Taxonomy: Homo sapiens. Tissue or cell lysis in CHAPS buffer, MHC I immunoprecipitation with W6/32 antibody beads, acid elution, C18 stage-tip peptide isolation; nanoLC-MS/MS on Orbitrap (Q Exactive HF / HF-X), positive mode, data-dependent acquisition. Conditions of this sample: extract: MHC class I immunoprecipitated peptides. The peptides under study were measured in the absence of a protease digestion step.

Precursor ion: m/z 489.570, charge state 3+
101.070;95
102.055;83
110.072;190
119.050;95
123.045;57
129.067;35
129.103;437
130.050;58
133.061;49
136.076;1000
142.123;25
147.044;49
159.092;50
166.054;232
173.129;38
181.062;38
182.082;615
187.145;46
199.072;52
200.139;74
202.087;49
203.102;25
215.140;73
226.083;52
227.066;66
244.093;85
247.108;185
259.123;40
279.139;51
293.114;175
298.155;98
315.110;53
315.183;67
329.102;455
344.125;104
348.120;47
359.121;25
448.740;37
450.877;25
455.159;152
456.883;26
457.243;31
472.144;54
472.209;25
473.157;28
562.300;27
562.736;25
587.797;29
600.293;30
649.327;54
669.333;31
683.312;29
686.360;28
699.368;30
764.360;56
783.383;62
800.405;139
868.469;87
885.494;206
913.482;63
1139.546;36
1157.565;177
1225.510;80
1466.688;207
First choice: KWKDQNIEDQY
Estimated probability: 99%
Mods: none
Molecular formula: C65H95N17O22
Calculated mass: 1465.6838 Da
Matched intensity: 47%
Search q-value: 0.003
Peaks accounted for: {"101.070": "Imm-Q", "102.055": "Imm-E", "136.076": "Imm-Y", "159.092": "Imm-W", "182.082": "y1", "293.114": "y2-NH3", "298.155": "b2-NH3", "315.183": "b2", "448.740": "b7-NH3²⁺", "457.243": "b7²⁺", "669.333": "b5-NH3", "686.360": "b5", "783.383": "b6-NH3", "800.405": "b6", "885.494": "a7", "913.482": "b7", "1139.546": "b9-H2O", "1157.565": "b9", "1466.688": "precursor"}